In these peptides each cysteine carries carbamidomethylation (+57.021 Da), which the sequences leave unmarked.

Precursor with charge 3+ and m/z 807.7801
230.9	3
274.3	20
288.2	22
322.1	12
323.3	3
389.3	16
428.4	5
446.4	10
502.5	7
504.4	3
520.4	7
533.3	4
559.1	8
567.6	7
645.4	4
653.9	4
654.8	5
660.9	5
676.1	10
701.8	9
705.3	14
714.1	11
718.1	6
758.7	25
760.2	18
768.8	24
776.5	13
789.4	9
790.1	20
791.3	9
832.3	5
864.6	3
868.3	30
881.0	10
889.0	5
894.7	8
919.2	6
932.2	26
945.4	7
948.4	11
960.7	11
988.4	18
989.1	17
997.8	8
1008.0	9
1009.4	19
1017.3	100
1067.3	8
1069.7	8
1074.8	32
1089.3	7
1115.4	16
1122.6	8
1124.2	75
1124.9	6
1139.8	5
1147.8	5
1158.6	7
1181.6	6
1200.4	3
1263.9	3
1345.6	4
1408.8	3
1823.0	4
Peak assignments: [(1017.3, "b20²⁺"), (1124.2, "b22²⁺"), (1074.8, "b21²⁺"), (868.3, "b17²⁺"), (932.2, "b18²⁺"), (758.7, "y7"), (274.3, "y2"), (988.4, "b19²⁺"), (1115.4, "b22-H2O²⁺"), (389.3, "y3"), (676.1, "b13²⁺"), (446.4, "y4"), (559.1, "y5"), (997.8, "y9-NH3"), (1158.6, "y11"), (428.4, "y4-H2O"), (1263.9, "b12")]
Peptide: FGAQLAHIQALISGIE(me)AQLGDVR 0.40

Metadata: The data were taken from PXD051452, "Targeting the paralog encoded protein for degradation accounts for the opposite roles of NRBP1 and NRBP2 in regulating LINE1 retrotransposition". Taxon: Homo sapiens. Sample details: strain: MCF-7; material: cells; extract: immunoprecipitate, in-gel trypsin digest. The protein sample was treated with trypsin for digestion. Fragment tolerance: 0.5 m/z.